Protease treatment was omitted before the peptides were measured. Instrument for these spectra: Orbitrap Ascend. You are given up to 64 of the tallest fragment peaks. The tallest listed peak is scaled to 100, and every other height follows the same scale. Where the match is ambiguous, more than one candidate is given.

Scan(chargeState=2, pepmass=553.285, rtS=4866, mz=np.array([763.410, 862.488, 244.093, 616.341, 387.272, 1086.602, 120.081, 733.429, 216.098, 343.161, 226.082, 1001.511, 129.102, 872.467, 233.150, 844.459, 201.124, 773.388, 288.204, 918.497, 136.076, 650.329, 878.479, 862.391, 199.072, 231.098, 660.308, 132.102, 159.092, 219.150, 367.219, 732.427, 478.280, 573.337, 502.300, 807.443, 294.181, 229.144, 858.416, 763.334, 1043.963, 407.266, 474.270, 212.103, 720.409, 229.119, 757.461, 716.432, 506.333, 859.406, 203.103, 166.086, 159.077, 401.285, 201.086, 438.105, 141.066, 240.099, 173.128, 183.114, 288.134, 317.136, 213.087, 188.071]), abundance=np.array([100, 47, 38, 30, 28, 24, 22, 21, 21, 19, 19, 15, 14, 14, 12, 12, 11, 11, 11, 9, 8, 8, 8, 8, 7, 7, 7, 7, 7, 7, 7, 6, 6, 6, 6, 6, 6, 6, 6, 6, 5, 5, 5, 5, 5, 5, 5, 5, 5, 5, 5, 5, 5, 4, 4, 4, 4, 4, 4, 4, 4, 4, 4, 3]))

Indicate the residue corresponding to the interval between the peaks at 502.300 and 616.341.
For a gap of 114.041, the match is asparagine (N), with residue mass 114.043.

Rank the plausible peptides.
- NEVFNDVRL (confidence 99%)

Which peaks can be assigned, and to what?
Imm-F 120.081; y1 132.102; internal EV-CO 201.124; a2 216.098; b2-H2O 226.082; internal EV 229.119; b2 244.093; y2 288.204; b3 343.161; y3 387.272; y4 502.300; y5 616.341; y6 763.410

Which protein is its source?
F-actin-capping protein subunit alpha-1 (CAPZA1, P52907), residues 30 to 38; the same sequence is also encoded elsewhere (other genes: 1).